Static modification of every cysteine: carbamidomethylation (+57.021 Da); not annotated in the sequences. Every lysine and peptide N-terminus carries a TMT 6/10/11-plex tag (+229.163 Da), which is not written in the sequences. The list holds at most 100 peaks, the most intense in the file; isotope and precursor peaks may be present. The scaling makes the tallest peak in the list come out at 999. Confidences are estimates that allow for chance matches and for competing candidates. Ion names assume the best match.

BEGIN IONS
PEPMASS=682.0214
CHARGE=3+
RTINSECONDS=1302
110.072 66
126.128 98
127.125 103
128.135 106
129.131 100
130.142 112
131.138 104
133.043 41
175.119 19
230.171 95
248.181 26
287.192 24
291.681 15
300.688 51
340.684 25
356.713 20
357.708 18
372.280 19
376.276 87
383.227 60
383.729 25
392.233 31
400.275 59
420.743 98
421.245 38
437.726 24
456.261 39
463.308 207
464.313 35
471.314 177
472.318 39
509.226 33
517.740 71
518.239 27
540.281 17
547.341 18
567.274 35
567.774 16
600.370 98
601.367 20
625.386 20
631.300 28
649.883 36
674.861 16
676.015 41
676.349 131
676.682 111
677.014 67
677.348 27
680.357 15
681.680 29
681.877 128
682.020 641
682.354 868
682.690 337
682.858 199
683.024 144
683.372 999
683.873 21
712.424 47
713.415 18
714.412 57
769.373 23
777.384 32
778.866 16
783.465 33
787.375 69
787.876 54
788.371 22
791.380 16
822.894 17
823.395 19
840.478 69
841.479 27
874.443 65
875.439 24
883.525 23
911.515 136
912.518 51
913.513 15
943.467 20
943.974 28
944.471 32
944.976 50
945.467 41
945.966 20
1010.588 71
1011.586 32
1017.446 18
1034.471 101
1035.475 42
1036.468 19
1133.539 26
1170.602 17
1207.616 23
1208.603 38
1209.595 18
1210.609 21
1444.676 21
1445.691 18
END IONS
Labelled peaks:
| m/z | ion |
|---|---|
| 376.276 | y1 +K |
| 463.308 | y2 +S |
| 600.370 | y3 +H |
| 300.688 | y3^2+ |
| 714.412 | y4 +N |
| 357.708 | y4^2+ |
| 874.443 | y5 +C |
| 437.726 | y5^2+ |
| 1034.471 | y6 +C |
| 517.740 | y6^2+ |
| 1133.539 | y7 +V |
| 567.274 | y7^2+ |
| 631.300 | y9^2+ +GA |
| 787.375 | y13^2+ |
| 822.894 | y14^2+ +A |
| 287.192 | b1 +G |
| 400.275 | b2 +L |
| 471.314 | b3 +A |
| 625.386 | b5 +PG |
| 712.424 | b6 +S |
| 783.465 | b7 +A |
| 840.478 | b8 +G |
| 911.515 | b9 +A |
| 1010.588 | b10 +V |
| 1170.602 | b11 +C |
| 1444.676 | b13 +CN |
| 791.380 | b14^2+ +H |
| 291.681 | y3-H2O^2+ |
| 1017.446 | y6-NH3 |
| 509.226 | y6-NH3^2+ |
| 778.866 | y13-NH3^2+ |
| 372.280 | a2 |
| 883.525 | a9 |
| 676.015 | prec-H2O^3+ |
| 676.349 | prec-NH3^3+ |
| 682.020 | prec^3+ |
| 110.072 | imm. H |
| 133.043 | imm. C(cam) |
| 230.171 | cleaved tag |
| 126.128 | tag reporter |
| 127.125 | tag reporter |
| 128.135 | tag reporter |
| 129.131 | tag reporter |
| 130.142 | tag reporter |
| 131.138 | tag reporter |
| 464.313 | y2 isotope |
| 472.318 | b3 isotope |
| 518.239 | y6^2+ isotope |
| 567.774 | y7^2+ isotope |
| 676.682 | prec-NH3^3+ isotope |
| 677.014 | prec-NH3^3+ 2nd isotope |
| 677.348 | prec-NH3^3+ 3rd isotope |
| 682.354 | prec^3+ isotope |
| 682.690 | prec^3+ 2nd isotope |
| 683.024 | prec^3+ 3rd isotope |
| 787.876 | y13^2+ isotope |
| 788.371 | y13^2+ 2nd isotope |
| 823.395 | y14^2+ isotope |
| 841.479 | b8 isotope |
| 912.518 | b9 isotope |
| 1011.586 | b10 isotope |
| 1035.475 | y6 isotope |
| 1445.691 | b13 isotope |
Rank 1: GLAPGSAGAVCCNHSK (confident, 99%)
Elemental formula: C79[13C]8H144N24[15N]2O26S2 | Theoretical neutral mass: 2043.0396 Da | Matched intensity: 70% | Cleavages seen: 14 of 15 | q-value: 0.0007 | Precursor neutral mass: 2043.042 Da | Order not shown by the fragments: P4-G5

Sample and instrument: Sample: Rattus norvegicus. Conditions of this sample: material: adenohypophysis; multiplexed conditions: negative control and GnRH (gonadorelin) treated. The protease here was trypsin. Fragment spectra were generated by HCD and measured on Q Exactive HF.